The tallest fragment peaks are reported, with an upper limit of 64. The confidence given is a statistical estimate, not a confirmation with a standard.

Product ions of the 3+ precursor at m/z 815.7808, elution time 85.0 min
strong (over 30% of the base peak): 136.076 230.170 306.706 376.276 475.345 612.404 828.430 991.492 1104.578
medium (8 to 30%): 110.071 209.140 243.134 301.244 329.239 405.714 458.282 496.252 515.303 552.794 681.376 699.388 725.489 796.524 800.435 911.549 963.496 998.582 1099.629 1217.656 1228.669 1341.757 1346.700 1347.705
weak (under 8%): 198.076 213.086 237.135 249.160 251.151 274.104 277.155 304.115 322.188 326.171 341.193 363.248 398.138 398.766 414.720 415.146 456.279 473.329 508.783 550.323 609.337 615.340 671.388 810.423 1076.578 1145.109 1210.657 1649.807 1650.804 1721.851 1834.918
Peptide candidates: {"(+229.16)-VEGPSEYILETSDALHVK(+229.16)": 0.99}
Molecular formula: C104[13C]8H179N23[15N]2O35
Calculated mass: 2444.3205 Da
Mass error: +0.0 ppm
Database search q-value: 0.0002
Protein: SH2B adapter protein 1 (Sh2b1, Q91ZM2)
Residues the ladder does not order: P4-S5
Peaks accounted for: imm H 110.071 | imm Y 136.076 | int. HV-CO 209.140 | intact tag 230.170 | int. HV 237.135 | int. LE 243.134 | int. YI-CO 249.160 | int. LH 251.151 | int. SDA 274.104 | int. YI 277.155 | a1+ 301.244 | int. TSD 304.115 | y3++ 306.706 | int. ALH 322.188 | b1+ 329.239 | y4++ 363.248 | y1+ 376.276 | y5++ 398.766 | y6++ 456.279 | b2+ 458.282 | y2+ 475.345 | b3+ 515.303 | y8++ 550.323 | y3+ 612.404 | y10++ 671.388 | b5-H2O+ 681.376 | b5+ 699.388 | y4+ 725.489 | y5+ 796.524 | a6+ 800.435 | b6-H2O+ 810.423 | b6+ 828.430 | y6+ 911.549 | a7+ 963.496 | b7+ 991.492 | y7+ 998.582 | a8+ 1076.578 | y8+ 1099.629 | b8+ 1104.578 | y9-H2O+ 1210.657 | b9+ 1217.656 | y9+ 1228.669 | y10+ 1341.757 | b10+ 1346.700 | b10+ M+1 1347.705 | b13+ 1649.807 | b13+ M+1 1650.804

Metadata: Species listed for the study: Homo sapiens and Mus musculus. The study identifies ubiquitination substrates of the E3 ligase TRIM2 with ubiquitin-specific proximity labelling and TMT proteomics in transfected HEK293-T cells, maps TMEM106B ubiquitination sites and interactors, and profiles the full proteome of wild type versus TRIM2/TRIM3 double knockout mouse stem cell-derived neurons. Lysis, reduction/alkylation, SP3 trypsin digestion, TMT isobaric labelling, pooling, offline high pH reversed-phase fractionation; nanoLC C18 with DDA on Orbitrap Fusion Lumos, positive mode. Sample details: method: TMT isobaric labelling, high pH reversed-phase fractionation, nanoLC-MS/MS DDA; fraction: fraction 10. The proteins were cleaved with trypsin. Fragmentation used: HCD.